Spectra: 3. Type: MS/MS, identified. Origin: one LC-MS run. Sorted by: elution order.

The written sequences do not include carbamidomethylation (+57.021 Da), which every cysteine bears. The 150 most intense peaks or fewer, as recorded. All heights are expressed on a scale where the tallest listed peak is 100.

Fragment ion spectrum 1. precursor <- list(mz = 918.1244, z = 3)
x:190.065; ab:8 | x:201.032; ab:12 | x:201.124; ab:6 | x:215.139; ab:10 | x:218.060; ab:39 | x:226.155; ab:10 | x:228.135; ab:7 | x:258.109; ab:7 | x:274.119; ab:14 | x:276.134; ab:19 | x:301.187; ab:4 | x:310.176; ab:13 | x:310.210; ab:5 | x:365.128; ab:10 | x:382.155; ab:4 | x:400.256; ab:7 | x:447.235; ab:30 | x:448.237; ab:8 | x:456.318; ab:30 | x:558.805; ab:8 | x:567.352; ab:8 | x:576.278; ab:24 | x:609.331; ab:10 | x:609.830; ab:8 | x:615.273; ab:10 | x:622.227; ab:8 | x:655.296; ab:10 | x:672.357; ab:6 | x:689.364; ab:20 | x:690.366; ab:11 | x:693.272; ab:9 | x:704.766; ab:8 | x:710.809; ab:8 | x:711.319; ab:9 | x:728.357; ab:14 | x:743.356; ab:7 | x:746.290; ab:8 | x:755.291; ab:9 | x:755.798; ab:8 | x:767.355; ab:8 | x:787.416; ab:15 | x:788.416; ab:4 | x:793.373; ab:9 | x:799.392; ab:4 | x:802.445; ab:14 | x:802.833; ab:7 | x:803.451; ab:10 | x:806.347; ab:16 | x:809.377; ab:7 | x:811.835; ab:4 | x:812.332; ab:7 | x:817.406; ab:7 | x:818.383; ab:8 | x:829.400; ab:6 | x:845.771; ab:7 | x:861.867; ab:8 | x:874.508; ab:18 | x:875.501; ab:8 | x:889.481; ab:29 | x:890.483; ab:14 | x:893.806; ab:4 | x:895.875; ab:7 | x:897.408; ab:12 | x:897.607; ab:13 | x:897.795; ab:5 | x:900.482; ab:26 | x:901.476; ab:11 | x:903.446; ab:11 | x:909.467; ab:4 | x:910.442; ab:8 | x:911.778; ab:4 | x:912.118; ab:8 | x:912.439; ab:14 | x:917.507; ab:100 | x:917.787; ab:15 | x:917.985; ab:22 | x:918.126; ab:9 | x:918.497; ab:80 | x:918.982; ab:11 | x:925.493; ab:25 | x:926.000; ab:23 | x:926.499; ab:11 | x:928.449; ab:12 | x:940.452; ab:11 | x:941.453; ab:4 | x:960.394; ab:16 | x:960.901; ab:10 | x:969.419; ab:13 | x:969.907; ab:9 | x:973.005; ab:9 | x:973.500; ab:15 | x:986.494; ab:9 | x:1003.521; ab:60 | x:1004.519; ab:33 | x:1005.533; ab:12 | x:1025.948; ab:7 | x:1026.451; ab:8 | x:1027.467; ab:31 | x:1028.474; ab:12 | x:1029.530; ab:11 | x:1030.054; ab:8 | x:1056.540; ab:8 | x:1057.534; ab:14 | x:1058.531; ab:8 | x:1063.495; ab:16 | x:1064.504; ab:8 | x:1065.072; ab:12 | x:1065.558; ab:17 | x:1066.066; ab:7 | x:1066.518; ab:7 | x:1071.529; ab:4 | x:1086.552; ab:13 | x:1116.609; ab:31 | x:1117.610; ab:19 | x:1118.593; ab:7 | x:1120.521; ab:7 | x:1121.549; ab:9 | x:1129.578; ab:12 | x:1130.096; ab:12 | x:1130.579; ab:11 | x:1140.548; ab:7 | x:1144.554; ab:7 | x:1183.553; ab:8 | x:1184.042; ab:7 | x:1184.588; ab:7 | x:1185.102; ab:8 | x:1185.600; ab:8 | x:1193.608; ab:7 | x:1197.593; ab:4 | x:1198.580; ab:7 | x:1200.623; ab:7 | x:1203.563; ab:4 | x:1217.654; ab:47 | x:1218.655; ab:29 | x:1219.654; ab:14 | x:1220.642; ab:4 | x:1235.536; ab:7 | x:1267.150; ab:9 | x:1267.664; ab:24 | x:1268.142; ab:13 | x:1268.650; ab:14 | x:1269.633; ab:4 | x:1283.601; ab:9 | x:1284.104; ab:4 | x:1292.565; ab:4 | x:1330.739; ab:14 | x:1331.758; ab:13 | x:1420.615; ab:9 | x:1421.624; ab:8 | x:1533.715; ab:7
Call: GCFQEALKEGDGQLTLNSLIEHYK with an M+2 precursor (99%)
Formula: C120H188N32O40S
Assigned peaks: 310.176 y2; 447.235 y3; 576.278 y4; 689.364 y5; 802.445 y6; 889.481 y7; 1003.521 y8; 1116.609 y9; 558.805 y9++; 1217.654 y10; 609.331 y10++; 1330.739 y11; 973.005 y17++; 1065.072 y19++; 1129.578 y20++; 1193.608 y21++; 1267.150 y22++; 218.060 b2; 365.128 b3; 622.227 b5; 693.272 b6; 806.347 b7; 1063.495 b9; 1120.521 b10; 1235.536 b11; 1292.565 b12; 1420.615 b13; 710.809 b13++; 1533.715 b14; 767.355 b14++; 986.494 y8-NH3; 1200.623 y10-NH3; 1056.540 y19-NH3++; 190.065 a2; 911.778 precursor-NH3+++; 201.124 int(SL); 215.139 int(LT); 228.135 int(LN); 258.109 int(QE); 276.134 int(FQ); 448.237 y3 M+1; 609.830 y10++ M+1; 690.366 y5 M+1; 803.451 y6 M+1; 890.483 y7 M+1; 912.118 precursor-NH3+++ M+1; 973.500 y17++ M+1; 1004.519 y8 M+1; 1064.504 b9 M+1; 1117.610 y9 M+1; 1218.655 y10 M+1; 1219.654 y10 M+2; 1421.624 b13 M+1

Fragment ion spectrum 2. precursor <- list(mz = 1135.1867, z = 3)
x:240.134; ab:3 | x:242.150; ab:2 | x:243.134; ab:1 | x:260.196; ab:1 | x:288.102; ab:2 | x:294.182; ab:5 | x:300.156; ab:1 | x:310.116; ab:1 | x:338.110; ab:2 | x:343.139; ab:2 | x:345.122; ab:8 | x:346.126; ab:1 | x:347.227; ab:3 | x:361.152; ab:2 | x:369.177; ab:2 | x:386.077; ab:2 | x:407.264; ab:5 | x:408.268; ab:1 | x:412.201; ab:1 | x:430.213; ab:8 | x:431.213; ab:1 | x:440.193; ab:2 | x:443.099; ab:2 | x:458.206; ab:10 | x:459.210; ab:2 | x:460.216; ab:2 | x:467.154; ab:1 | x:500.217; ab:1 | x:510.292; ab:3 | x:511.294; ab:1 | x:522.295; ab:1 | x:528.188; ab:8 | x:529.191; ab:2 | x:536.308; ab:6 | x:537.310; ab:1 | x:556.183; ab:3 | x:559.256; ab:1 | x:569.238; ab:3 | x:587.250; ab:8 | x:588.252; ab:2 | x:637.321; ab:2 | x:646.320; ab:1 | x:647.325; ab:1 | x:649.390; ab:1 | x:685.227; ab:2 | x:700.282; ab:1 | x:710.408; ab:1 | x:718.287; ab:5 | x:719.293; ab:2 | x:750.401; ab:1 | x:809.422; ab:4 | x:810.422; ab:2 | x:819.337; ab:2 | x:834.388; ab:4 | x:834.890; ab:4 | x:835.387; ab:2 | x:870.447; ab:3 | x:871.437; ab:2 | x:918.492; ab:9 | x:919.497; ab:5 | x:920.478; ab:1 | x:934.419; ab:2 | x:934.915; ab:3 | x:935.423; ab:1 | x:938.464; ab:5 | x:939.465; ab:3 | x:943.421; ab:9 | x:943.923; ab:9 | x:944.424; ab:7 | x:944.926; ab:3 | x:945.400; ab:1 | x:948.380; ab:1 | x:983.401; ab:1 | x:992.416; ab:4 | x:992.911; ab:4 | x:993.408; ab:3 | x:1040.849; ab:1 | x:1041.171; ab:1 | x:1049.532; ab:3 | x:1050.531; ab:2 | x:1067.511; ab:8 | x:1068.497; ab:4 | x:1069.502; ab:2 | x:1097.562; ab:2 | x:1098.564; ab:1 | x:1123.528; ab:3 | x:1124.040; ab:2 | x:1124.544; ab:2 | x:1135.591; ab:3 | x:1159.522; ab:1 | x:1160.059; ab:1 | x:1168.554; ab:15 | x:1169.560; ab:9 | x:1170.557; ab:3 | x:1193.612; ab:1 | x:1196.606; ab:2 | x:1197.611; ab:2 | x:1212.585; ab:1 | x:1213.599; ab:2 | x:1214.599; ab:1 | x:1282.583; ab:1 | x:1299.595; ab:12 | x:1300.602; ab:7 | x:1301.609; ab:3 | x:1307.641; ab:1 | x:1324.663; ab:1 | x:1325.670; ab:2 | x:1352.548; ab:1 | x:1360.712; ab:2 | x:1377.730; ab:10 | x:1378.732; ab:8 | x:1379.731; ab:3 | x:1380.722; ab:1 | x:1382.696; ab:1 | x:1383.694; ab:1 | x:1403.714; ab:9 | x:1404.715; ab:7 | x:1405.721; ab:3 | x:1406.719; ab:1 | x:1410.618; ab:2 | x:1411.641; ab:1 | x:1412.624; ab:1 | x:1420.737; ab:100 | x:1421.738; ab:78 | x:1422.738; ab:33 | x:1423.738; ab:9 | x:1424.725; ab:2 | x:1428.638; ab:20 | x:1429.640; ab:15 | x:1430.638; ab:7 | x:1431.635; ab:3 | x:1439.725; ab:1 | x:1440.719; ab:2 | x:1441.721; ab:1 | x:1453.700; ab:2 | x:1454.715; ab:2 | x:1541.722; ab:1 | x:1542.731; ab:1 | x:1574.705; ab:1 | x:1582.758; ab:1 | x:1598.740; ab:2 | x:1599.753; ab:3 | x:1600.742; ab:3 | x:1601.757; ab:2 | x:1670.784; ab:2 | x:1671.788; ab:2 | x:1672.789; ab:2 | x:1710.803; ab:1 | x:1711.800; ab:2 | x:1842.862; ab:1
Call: SSWVMTCAYAPSGSFVACGGLDNICSIYSLK with an M+2 precursor (90%)
Formula: C148H225N37O47S4
Assigned peaks: 260.196 y2; 347.227 y3; 510.292 y4; 710.408 y6; 870.447 y7; 1097.562 y9; 1212.585 y10; 1325.670 y11; 1382.696 y12; 1439.725 y13; 1599.753 y14; 1670.784 y15; 361.152 b3; 1307.641 y11-H2O; 343.139 b3-H2O; 511.294 y4 M+1; 1098.564 y9 M+1; 1213.599 y10 M+1; 1214.599 y10 M+2; 1383.694 y12 M+1; 1440.719 y13 M+1; 1441.721 y13 M+2; 1671.788 y15 M+1; 1672.789 y15 M+2

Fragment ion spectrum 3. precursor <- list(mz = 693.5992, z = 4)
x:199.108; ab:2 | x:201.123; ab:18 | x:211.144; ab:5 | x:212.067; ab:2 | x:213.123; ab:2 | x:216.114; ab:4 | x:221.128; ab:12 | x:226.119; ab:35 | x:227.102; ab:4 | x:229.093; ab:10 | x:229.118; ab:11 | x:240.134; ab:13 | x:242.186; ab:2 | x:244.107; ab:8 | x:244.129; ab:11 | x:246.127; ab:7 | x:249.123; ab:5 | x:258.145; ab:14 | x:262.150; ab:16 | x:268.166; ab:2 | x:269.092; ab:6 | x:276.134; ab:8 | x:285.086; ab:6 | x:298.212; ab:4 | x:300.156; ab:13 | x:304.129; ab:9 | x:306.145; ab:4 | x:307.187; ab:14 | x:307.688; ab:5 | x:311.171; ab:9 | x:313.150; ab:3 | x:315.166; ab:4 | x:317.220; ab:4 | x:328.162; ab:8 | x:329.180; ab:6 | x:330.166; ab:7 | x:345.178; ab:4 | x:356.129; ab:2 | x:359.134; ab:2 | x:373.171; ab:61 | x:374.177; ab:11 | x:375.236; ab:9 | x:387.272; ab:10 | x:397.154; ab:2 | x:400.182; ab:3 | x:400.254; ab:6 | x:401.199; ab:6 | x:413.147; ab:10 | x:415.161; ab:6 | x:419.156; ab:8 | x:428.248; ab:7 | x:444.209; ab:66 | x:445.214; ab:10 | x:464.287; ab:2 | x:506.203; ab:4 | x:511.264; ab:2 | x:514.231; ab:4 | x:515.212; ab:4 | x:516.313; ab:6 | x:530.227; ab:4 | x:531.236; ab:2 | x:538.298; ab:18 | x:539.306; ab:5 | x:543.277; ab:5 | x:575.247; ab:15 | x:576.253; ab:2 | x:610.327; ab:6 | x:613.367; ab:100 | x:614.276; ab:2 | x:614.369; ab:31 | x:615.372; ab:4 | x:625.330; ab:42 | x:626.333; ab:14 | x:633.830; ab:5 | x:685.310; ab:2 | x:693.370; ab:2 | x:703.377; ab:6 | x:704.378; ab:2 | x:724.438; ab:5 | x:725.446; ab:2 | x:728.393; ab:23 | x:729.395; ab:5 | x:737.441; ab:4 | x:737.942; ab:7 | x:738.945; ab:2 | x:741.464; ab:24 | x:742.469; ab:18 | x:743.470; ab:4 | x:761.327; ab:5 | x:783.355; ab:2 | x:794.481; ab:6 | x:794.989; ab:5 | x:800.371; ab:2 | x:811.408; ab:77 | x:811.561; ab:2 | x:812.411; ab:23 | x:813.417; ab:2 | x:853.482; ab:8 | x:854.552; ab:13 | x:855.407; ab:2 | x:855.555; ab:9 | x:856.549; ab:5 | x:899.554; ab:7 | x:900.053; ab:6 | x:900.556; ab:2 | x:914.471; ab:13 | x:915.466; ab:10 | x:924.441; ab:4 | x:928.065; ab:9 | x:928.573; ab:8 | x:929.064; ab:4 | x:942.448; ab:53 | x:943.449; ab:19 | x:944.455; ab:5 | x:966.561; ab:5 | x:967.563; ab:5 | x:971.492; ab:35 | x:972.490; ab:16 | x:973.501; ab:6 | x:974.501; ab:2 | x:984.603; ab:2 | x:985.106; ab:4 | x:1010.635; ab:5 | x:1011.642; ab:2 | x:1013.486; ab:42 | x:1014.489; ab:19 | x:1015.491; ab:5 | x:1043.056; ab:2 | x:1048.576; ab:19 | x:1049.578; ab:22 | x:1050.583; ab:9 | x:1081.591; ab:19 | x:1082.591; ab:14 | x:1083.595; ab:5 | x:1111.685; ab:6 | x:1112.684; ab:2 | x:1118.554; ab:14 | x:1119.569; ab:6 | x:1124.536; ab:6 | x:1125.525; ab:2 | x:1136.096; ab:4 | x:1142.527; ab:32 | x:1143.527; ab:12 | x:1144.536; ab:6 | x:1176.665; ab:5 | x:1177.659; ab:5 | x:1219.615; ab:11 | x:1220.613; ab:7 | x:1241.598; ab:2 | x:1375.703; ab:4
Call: GISAVDPSQSPLGWGVTFGWDPELVR with an M+1 precursor (99%)
Formula: C127H188N32O38
Assigned peaks: 387.272 y3; 516.313 y4; 613.367 y5; 307.187 y5++; 728.393 y6; 914.471 y7; 971.492 y8; 1118.554 y9; 1219.615 y10; 1375.703 y12; 258.145 b3; 329.180 b4; 428.248 b5; 543.277 b6; 942.448 b10; 240.134 b3-H2O; 311.171 b4-H2O; 924.441 b10-H2O; 400.254 a5; 268.166 int(PLG); 306.145 int(TFG); 313.150 int(PSQ); 359.134 int(GWD); 373.171 int(SAVD); 400.182 int(PSQS); 506.203 int(FGWD); 511.264 int(PLGWG); 307.688 y5++ M+1; 374.177 int(SAVD) M+1; 614.369 y5 M+1; 615.372 y5 M+2; 729.395 y6 M+1; 915.466 y7 M+1; 943.449 b10 M+1; 944.455 b10 M+2; 972.490 y8 M+1; 973.501 y8 M+2; 974.501 y8 M+3; 1220.613 y10 M+1

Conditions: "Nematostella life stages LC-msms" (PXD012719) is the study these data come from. The sample analysed here came from Nematostella vectensis. Enzyme: trypsin. Instrument: Q Exactive; fragmentation: HCD.